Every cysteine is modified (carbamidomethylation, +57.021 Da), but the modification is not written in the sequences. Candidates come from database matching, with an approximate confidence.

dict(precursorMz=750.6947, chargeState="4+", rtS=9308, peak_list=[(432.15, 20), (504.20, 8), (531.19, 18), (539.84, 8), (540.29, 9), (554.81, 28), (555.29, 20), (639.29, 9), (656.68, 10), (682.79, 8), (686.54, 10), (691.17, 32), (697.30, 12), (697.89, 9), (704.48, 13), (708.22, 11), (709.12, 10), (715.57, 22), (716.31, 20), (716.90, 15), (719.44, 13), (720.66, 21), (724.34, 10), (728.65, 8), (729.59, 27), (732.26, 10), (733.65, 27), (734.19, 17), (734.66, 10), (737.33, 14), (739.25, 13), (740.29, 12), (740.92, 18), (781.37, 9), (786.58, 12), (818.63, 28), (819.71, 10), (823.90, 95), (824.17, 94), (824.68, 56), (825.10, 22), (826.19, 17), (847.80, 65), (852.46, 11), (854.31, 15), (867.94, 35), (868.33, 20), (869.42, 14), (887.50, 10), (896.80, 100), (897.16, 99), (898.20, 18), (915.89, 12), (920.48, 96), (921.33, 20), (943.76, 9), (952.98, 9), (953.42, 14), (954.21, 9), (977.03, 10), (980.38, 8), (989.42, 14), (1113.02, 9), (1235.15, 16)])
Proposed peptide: AAVAFAPGKPLEIVEIDVAPPKKGEVLIK (prob. 99%)
Formula: C141H235N33O38 | Calculated mass: 2998.7471 Da | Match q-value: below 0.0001 | From protein: S-(hydroxymethyl)glutathione dehydrogenase (frmA, Q8X5J4) | Residues: 5-33 | Protein's organism: Escherichia coli | Measured neutral mass: 2998.750 Da | Residues whose order the peaks leave open: A1-V3, P7-L11, E12-I13, E15-K22, K23-K29
Annotated peaks: 531.19 (b6), 786.58 (y7), 818.63 (y15++), 823.90 (y23+++), 847.80 (y24+++), 867.94 (y16++), 896.80 (y25+++), 920.48 (y26+++), 989.42 (y18++), 1235.15 (y23++)

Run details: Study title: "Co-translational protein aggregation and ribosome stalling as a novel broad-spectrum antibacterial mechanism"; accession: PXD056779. Source organism: Escherichia coli. Recorded for this sample: material: cells. Proteolytic enzyme: trypsin. Tandem mass spectra were obtained on LTQ Orbitrap Elite. Fragments were measured at unit resolution, so match them within 0.5 m/z.